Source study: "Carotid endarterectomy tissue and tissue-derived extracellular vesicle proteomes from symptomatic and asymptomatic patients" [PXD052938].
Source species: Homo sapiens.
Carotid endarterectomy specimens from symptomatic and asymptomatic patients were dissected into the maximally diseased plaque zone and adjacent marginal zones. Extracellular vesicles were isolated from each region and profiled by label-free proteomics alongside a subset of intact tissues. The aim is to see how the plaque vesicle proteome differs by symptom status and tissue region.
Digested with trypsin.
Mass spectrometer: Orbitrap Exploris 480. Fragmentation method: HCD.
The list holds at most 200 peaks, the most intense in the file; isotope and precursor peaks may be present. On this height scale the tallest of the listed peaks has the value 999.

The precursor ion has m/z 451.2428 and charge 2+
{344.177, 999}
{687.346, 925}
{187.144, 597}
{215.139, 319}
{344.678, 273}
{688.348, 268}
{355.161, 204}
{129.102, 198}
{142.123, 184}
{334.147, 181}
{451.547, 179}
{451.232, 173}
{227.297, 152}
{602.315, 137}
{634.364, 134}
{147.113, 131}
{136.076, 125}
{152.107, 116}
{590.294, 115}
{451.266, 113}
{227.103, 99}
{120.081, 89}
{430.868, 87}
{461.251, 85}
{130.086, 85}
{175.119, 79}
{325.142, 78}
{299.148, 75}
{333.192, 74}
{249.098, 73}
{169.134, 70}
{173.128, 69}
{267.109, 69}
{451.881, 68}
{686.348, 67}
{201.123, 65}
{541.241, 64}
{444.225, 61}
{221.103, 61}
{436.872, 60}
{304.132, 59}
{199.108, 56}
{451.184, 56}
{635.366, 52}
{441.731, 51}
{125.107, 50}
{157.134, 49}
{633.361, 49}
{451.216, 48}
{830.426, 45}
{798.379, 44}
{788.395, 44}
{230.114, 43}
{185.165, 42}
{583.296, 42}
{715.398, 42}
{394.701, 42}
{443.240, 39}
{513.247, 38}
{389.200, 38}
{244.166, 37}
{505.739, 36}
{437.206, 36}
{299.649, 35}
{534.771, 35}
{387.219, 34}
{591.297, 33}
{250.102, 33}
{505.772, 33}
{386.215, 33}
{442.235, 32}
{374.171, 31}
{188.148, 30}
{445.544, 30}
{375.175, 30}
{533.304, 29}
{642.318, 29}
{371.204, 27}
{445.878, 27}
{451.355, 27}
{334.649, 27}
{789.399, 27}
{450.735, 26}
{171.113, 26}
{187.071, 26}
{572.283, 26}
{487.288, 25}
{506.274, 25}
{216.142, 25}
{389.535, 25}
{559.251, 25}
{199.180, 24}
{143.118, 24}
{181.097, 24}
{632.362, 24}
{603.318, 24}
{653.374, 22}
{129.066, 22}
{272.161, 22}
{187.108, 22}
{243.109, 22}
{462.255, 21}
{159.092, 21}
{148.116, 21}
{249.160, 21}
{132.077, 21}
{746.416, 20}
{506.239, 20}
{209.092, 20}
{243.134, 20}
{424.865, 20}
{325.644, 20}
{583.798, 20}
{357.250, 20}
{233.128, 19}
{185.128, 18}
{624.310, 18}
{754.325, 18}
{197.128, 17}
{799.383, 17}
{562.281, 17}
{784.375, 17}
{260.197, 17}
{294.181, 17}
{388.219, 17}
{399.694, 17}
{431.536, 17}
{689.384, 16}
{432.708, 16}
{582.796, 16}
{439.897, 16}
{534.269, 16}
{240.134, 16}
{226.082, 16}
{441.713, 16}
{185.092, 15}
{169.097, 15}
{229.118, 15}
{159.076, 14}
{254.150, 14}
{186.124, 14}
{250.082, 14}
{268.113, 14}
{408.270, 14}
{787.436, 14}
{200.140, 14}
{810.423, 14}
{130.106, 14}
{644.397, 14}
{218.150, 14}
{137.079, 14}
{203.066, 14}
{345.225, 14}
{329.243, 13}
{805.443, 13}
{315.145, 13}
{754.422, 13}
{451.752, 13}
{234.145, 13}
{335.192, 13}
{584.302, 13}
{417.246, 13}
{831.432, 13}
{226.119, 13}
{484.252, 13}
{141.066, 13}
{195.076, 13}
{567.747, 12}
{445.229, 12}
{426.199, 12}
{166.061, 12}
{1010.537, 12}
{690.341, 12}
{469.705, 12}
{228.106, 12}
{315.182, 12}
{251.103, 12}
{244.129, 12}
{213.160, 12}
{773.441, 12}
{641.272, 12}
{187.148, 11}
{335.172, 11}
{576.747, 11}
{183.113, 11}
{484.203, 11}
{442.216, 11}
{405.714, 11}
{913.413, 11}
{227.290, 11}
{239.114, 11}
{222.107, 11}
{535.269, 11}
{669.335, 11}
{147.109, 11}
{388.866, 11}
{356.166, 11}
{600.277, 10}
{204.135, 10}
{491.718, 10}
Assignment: LTPEQWK
Certainty: high
Chemical formula: C42H64N10O12
Calculated mass: 900.4705 Da
Mass error: +0.6 ppm
Matched intensity: 48%
Backbone bonds with an ion: 6 of 6
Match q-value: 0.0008
Precursor neutral mass: 900.471 Da
Specificity: one end was not made by the enzyme
Marked peaks:
129.10	y1-H2O
130.09	y1-NH3
130.11	y1-H2O iso1
147.11	y1
148.12	y1 iso1
159.09	Imm-W
171.11	internal TP-CO
181.10	internal TP-H2O
187.14	a2
188.15	a2 iso1
197.13	b2-H2O
199.11	internal TP
209.09	internal PE-H2O
215.14	b2
216.14	b2 iso1
227.10	internal PE
228.11	internal PE iso1
294.18	b3-H2O
315.15	internal QW
315.18	y2-H2O
333.19	y2
335.17	y5-H2O++
344.18	y5++
344.68	y5++ iso1
355.16	internal PEQ
356.17	internal PEQ iso1
394.70	y6++
443.24	y3-H2O
444.23	y3-NH3
445.23	y3-NH3 iso1
461.25	y3
462.26	y3 iso1
541.24	internal PEQW
572.28	y4-H2O
590.29	y4
591.30	y4 iso1
669.34	y5-H2O
687.35	y5
688.35	y5 iso1
788.40	y6
789.40	y6 iso1